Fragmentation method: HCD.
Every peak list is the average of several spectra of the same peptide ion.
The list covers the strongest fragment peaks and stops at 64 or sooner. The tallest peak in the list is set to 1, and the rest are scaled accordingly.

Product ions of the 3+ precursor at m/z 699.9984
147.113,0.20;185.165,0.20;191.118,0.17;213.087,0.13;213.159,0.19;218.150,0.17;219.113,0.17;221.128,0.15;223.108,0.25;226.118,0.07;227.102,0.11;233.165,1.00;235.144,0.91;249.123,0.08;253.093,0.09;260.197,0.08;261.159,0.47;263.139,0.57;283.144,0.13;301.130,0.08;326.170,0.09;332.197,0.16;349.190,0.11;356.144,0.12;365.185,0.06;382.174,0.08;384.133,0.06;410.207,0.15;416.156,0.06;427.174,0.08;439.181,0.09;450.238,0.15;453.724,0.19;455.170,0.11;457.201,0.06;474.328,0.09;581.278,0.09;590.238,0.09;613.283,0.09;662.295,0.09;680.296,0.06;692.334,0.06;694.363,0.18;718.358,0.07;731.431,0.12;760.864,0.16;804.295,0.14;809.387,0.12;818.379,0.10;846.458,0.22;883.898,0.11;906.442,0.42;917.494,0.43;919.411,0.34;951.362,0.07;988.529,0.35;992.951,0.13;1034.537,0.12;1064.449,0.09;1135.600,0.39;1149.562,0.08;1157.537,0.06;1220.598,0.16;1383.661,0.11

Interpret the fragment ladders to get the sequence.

The precursor's neutral mass is 2096.973 Da, given m/z 699.9984 and charge 3+.

In the y series, reading runs from the C-terminus and begins at water plus a proton (19.018):
y1 147.113: +128.095 = K
y2 218.150: +71.037 = A
y3 349.190: +131.040 = M
y4 450.238: +101.048 = T
y5 581.278: +131.040 = M
y6 694.363: +113.085 = L/I
y7 809.387: +115.024 = D
y8 906.442: +97.055 = P
y9 1034.537: +128.095 = K
y10 1149.562: +115.025 = D
y11 1220.598: +71.036 = A
y12 1383.661: +163.063 = Y
From the last y ion to the intact peptide (MH+): 714.32 = a gap that this step does not resolve

b ions, from the N-terminus, starting at a proton (1.007):
b2 261.159: +260.152 = a mass that would fit F + L/I
b3 332.197: +71.038 = A
b? 1064.449: +732.252 = a gap that this step does not resolve

The complement of y 1383.661 lies 383.13 from b 332.197: a gap that this step does not resolve

These steps get as far as {260.152}A{383.13}YADKPDLMTMAK, leaving the gaps open. Mass does not tell L from I, so L stands for either.

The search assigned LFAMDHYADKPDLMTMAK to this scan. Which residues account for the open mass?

Gap 260.152 -> LF (260.152)
Gap 383.13 -> MDH (383.126)
Whole peptide: calculated 2096.973 Da, measured 2096.973.

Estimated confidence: 99%
Peak annotations: y1 (147.113), internal-FA-CO (191.118), internal-PD (213.087), y2 (218.150), internal-FA (219.113), a2 (233.165), internal-DH (253.093), b2 (261.159), internal-HY (301.130), internal-PDL (326.170), b3 (332.197), y3 (349.190), internal-MDH (384.133), internal-DHY (416.156), y4 (450.238), y8++ (453.724), internal-AMDH (455.170), y5 (581.278), y16+++ (613.283), y17+++ (662.295), y12++ (692.334), y6 (694.363), y13++ (760.864), y7 (809.387), y14++ (818.379), y15++ (883.898), y8 (906.442), y16++ (919.411), y17++ (992.951), y9 (1034.537), b9 (1064.449), y10 (1149.562), y11 (1220.598), y12 (1383.661)